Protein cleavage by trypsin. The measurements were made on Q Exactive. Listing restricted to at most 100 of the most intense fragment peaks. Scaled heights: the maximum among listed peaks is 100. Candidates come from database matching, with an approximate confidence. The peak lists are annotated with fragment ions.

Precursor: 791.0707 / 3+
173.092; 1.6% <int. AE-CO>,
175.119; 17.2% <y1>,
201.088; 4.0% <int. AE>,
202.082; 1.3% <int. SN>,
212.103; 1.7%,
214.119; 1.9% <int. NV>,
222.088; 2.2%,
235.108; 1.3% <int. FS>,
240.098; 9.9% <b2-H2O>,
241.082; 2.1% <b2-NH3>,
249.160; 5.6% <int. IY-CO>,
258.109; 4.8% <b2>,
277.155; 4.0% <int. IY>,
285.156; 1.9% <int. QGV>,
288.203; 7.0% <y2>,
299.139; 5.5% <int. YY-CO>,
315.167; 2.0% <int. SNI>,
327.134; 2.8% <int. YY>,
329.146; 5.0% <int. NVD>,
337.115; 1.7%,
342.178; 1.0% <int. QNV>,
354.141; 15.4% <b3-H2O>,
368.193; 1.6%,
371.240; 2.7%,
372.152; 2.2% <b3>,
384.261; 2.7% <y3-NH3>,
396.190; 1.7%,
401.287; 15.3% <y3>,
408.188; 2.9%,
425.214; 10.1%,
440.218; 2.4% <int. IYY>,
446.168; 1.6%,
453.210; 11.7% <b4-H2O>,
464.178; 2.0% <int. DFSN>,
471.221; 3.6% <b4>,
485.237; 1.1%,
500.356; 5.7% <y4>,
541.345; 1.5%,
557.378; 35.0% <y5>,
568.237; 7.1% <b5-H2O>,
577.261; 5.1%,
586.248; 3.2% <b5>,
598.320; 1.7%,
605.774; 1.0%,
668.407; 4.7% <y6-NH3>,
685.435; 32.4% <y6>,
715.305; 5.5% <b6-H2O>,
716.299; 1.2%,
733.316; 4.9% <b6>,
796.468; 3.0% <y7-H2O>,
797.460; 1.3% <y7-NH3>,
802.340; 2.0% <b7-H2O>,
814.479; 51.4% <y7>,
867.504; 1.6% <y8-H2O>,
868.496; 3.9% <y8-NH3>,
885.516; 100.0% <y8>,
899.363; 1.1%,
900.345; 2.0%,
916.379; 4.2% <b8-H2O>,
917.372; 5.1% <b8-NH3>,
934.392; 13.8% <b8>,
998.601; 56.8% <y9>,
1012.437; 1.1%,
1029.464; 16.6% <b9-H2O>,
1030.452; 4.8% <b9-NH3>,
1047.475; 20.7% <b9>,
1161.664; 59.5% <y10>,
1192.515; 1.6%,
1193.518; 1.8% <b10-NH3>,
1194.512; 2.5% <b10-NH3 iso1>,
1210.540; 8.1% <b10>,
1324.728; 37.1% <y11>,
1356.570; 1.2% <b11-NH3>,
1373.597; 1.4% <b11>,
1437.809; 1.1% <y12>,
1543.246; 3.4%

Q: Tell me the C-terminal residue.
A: That is arginine (R).

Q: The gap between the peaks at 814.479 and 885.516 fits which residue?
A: The difference is 71.037, which corresponds to alanine (A), residue mass 71.037.

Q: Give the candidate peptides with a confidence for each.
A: EQNVDFSNIYYIAEQGVLIR
Conf.: near certain

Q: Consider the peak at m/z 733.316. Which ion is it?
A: m/z 733.316: b6, the first 6 residues (EQNVDF), charge 1+.

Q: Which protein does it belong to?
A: ABC transporter, substrate-binding protein, family 3 (FUT82_03680, A0A0B7GX12, Treponema phagedenis), residues 113 to 132.

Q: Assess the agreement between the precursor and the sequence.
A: The deviation from the calculated m/z of 791.0691 is +2.0 ppm.